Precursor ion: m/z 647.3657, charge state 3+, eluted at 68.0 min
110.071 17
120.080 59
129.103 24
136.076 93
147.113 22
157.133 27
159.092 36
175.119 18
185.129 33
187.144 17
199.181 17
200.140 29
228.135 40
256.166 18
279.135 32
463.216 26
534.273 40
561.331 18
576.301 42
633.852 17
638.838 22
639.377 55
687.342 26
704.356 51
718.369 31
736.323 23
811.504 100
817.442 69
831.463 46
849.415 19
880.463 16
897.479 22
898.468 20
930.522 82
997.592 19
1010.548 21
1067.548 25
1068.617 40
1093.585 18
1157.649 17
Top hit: IAAATIGNANILLQIDNSK
Match probability: 0.99
Modifications: none | Precursor mass error: +0.7 ppm | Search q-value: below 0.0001 | Observed mass: 1939.075 Da | Order taken from the database: I1-A2, A4-A9, D16-S18
Marked peaks:
y8 930.522
y7 817.442
y6 704.356
y5 576.301
b2 185.129
a2 157.133
y4 463.216
y6-NH3 687.342
y1-H2O 129.103
y1 147.113
b10 897.479
b11 1010.548
b3 256.166
y10 1157.649
b10-NH3 880.463

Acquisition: Organism: Scophthalmus maximus. Conditions of this sample: material: liver lipid droplets; time: 48 hours post-injection; treatment: PBS injection (control). Proteins were cut into peptides with trypsin. Data were collected with HCD fragmentation on Q Exactive HF.